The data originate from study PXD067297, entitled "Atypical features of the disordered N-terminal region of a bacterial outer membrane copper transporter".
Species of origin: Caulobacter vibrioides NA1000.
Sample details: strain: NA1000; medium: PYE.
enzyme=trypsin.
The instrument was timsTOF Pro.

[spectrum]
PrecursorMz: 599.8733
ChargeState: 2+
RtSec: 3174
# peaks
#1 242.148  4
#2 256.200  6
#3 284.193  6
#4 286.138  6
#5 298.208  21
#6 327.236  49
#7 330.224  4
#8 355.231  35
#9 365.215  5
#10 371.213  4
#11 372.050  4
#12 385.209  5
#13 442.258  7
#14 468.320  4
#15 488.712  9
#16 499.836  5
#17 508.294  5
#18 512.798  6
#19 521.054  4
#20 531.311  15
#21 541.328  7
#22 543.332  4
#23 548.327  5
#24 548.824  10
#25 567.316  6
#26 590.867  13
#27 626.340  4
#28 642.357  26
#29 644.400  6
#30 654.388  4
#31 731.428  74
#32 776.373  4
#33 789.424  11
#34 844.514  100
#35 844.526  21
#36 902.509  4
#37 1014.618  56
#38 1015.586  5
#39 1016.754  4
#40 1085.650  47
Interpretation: LAGIISIGDLVK
Confidence: almost certain
Error: -1.0 ppm; Share of listed intensity explained: 68%; Cleavages seen: 7 of 11; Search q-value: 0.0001; Protein: CBS domain containing protein (CCNA_02709, A0A0H3CBA0); Protein positions: 112-123; Measured neutral mass: 1197.732 Da
Fragment annotation: 242.148 is b3, 286.138 is internal-IGD, 327.236 is a4, 355.231 is b4, 385.209 is internal-GDLV, 468.320 is b5, 531.311 is y5, 543.332 is y11^2, 590.867 is precursor-H2O^2, 644.400 is y6, 731.428 is y7, 844.514 is y8, 1014.618 is y10, 1085.650 is y11
Likely also present: LALIFPDAIAR/2 at m/z 600.36, with 642.357 is y6, 789.424 is y7, 902.509 is y8, 1015.586 is y9